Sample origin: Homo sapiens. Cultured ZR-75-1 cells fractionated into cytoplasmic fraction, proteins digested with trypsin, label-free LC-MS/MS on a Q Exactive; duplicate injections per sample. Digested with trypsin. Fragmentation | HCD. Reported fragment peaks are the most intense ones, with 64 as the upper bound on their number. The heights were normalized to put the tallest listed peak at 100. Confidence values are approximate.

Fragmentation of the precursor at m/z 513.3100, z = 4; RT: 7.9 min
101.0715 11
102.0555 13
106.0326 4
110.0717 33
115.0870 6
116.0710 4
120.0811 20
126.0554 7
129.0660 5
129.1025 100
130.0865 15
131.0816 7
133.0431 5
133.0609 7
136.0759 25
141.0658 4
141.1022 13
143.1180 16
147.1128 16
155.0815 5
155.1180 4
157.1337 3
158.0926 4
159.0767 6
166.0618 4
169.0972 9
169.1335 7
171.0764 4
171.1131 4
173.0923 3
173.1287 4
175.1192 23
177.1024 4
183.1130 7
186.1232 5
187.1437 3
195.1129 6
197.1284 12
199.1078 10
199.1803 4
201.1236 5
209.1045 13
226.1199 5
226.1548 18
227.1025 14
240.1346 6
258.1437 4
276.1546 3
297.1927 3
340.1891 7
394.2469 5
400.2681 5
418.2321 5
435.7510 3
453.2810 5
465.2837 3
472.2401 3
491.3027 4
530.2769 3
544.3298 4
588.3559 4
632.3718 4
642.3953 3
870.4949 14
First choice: KPPPPAKAPAPKPELIAAEK
Match confidence: 0.90
Could also be: none
Share of listed intensity explained: 35% | Cleavages seen: 8 of 19
Peak annotations:
129.1025 → y1-H2O
226.1548 → b2
147.1128 → y1
130.0865 → y1-NH3
870.4949 → y8
102.0555 → Imm-E
394.2469 → b8^2
418.2321 → y4
258.1437 → y2-H2O
544.3298 → y16^3
588.3559 → b6
632.3718 → y12^2
435.7510 → y8^2
276.1546 → y2